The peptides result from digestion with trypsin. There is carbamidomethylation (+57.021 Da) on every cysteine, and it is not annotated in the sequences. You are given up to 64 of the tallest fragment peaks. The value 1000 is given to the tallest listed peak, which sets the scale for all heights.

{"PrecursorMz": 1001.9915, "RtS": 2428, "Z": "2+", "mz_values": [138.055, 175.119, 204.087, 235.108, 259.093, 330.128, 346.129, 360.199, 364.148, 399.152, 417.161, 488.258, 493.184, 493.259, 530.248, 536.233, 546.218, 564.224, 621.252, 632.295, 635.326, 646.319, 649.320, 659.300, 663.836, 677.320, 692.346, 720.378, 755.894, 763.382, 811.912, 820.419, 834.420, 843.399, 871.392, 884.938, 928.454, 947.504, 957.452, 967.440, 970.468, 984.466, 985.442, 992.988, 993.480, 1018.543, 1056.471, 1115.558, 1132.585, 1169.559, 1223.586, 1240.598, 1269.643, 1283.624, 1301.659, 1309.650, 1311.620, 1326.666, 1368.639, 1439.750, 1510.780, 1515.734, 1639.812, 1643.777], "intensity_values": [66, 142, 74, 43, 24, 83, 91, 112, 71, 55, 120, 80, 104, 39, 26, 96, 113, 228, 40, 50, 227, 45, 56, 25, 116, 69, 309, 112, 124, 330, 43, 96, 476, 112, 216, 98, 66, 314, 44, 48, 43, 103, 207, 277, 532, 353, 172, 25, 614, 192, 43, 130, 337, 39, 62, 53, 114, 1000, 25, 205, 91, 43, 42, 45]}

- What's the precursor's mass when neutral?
  2001.968 Da [(m/z − 1.00728) × 2].

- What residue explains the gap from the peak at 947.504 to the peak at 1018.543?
  A gap of 71.039 fits alanine (A), residue mass 71.037.

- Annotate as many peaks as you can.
  175.119 y1 +R, 360.199 y3 +GQ, 488.258 y4 +Q, 635.326 y5 +F, 692.346 y6 +G, 763.382 y7 +A, 834.420 y8 +A, 947.504 y9 +L, 1018.543 y10 +A, 1132.585 y11 +N, 1269.643 y12 +H, 1326.666 y13 +G, 663.836 y13^2, 1439.750 y14 +I, 720.378 y14^2, 1510.780 y15 +A, 755.894 y15^2, 1639.812 y16 +E, 820.419 y16^2, 884.938 y17^2 +E, 928.454 y18^2 +S, 235.108 b2 +FS, 364.148 b3 +E, 564.224 b5 +EA, 677.320 b6 +I, 871.392 b8 +GH, 985.442 b9 +N, 1056.471 b10 +A, 1169.559 b11 +L, 1240.598 b12 +A, 1311.620 b13 +A, 1368.639 b14 +G, 1515.734 b15 +F, 1643.777 b16 +Q, 1115.558 y11-NH3, 1309.650 y13-NH3, 811.912 y16-NH3^2, 546.218 b5-H2O, 659.300 b6-H2O, 536.233 a5, 649.320 a6, 843.399 a8, 992.988 precursor-H2O^2, 993.480 precursor-NH3^2, 259.093 int EE, 330.128 int EEA, 417.161 int SEEA

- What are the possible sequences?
  1) FSEEAIGHNALAAGFQGQR	0.99

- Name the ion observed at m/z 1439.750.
  Identity of m/z 1439.750: y14 - the last 14 residues (IGHNALAAGFQGQR), charge 1+.